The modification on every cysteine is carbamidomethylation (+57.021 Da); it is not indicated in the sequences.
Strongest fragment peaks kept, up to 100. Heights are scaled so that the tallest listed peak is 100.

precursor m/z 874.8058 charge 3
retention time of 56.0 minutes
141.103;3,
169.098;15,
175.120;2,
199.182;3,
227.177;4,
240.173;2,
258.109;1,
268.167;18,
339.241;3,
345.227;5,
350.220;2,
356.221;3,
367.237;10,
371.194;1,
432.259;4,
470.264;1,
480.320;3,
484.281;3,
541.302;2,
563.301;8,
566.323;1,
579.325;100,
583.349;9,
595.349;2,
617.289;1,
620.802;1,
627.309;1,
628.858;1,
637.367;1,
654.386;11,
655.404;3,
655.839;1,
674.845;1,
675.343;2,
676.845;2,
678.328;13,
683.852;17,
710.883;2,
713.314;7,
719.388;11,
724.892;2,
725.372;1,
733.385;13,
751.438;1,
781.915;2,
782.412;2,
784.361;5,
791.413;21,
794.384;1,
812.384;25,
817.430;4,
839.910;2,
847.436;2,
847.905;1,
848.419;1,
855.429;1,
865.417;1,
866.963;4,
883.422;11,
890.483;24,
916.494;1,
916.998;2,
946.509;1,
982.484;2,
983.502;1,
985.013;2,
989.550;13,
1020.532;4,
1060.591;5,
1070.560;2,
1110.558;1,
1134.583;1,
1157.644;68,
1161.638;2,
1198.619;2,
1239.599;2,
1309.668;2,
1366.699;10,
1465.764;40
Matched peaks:
  175.12 y1 +R
  345.23 y3 +GL
  432.26 y4 +S
  563.30 y5 +M
  678.33 y6 +D
  791.41 y7 +I
  890.48 y8 +V
  989.55 y9 +V
  1060.59 y10 +A
  1157.64 y11 +P
  579.33 y11^2
  628.86 y12^2 +V
  985.01 y19^2
  1020.53 y20^2 +A
  1198.62 y23^2 +EQV
  227.18 b2 +LL
  356.22 b3 +E
  484.28 b4 +Q
  583.35 b5 +V
  654.39 b6 +A
  751.44 b7 +P
  1309.67 b12
  1366.70 b13 +G
  683.85 b13^2
  1465.76 b14 +V
  733.39 b14^2
  781.92 b15^2 +P
  817.43 b16^2 +A
  866.96 b17^2 +V
  916.49 b18^2 +V
  566.32 b5-NH3
  674.85 b13-H2O^2
  675.34 b13-NH3^2
  199.18 a2
  141.10 internal-AP-CO
  169.10 internal-AP
  258.11 internal-EQ
  268.17 internal-VAP
  367.24 internal-VPAV
  371.19 internal-LEQ
  470.26 internal-LEQV
  480.32 internal-PAVVI
  595.35 internal-PAVVID
  782.41 b15^2 13C
  917.00 b18^2 13C
Hits:
- LLEQVAPKGDEEGVPAVVIDMSGLR - near certain
Modifications: none
Theoretical neutral mass: 2621.3735 Da
Intensity explained: 81%
Neutral mass: 2621.396 Da
Stretches of unproven order: K8-E12, G23-L24

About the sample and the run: In terms of species, the sample is from Homo sapiens. Fragmentation used: HCD.